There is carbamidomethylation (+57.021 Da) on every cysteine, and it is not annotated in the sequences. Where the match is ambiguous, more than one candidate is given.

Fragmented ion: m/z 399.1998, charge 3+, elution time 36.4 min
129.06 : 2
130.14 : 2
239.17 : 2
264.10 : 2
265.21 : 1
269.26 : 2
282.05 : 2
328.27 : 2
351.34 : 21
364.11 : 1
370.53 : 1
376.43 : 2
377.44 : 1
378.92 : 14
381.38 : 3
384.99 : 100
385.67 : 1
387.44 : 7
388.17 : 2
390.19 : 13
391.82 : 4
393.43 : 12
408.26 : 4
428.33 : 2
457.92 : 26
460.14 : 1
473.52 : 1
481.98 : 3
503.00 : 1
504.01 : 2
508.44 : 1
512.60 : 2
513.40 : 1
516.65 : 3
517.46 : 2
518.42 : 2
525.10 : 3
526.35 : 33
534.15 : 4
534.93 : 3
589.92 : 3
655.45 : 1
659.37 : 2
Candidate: [+43.0058]-THVRFDYSK
Posterior probability: 0.85
Mods: carbamylation on the N-terminus
Chemical formula: C53H78N16O16
Precursor error: -0.5 ppm
Intensity explained: 35%
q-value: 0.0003
From protein: Glucose-6-phosphate isomerase (pgi, P80860)
Residues: 2-10
Species: Bacillus subtilis
Neutral mass: 1194.578 Da
Order not fixed by the main ion series: F5-Y7, S8-K9
Fragment annotation:
mz,ion
264.10,b2-H2O
269.26,b4++
351.34,y8+++
381.38,b3
393.43,prec-H2O+++
408.26,y6++
457.92,y7++
481.98,b7++
526.35,y8++

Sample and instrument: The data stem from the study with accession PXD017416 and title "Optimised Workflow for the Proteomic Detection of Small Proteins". Species of origin: Bacillus subtilis subsp. subtilis str. 168. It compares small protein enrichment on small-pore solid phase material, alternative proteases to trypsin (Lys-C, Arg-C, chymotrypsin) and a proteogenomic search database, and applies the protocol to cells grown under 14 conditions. The sample: strain: 168 trp+; material: cells; extract: Lys-C digest; method: LTQ Orbitrap Elite, CID. The digestion used trypsin. Dissociation method: CID. Fragment tolerance: 0.5 m/z.